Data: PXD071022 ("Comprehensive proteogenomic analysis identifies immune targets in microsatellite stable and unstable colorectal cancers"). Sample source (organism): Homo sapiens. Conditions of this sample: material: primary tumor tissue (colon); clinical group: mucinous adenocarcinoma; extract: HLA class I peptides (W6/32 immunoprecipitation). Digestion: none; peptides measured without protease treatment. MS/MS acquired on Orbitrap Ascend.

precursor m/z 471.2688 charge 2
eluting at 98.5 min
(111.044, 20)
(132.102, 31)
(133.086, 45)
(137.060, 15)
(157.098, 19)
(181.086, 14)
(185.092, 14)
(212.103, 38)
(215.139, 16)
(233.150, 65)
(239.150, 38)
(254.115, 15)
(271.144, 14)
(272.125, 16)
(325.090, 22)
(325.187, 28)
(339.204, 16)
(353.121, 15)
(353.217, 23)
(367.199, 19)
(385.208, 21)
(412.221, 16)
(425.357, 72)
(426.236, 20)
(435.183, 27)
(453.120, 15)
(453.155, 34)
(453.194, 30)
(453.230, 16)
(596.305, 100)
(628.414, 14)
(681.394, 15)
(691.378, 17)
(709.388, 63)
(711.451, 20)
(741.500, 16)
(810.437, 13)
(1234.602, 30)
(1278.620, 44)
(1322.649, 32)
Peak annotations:
| m/z | ion |
|---|---|
| 132.102 | y(1) +L |
| 233.150 | y(2) +T |
| 185.092 | b(2) +SP |
| 272.125 | b(3) +S |
| 385.208 | b(4) +L |
| 596.305 | b(6) +PN |
| 709.388 | b(7) +I |
| 810.437 | b(8) +T |
| 215.139 | y(2)-H2O |
| 254.115 | b(3)-H2O |
| 367.199 | b(4)-H2O |
| 691.378 | b(7)-H2O |
| 157.098 | a(2) |
| 681.394 | a(7) |
| 325.187 | int. LPN |
| 412.221 | int. SLPN |
| 426.236 | int. PNIT |
Leading candidate: SPSLPNITL
Confidence: confident, 99%
Molecular formula: C42H72N10O14
Calculated monoisotopic mass: 940.5229 Da
Mass error: +0.1 ppm
Matched intensity: 45%
Bonds covered: 6 of 8
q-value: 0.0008
Order taken from the database: S1-P2, P5-N6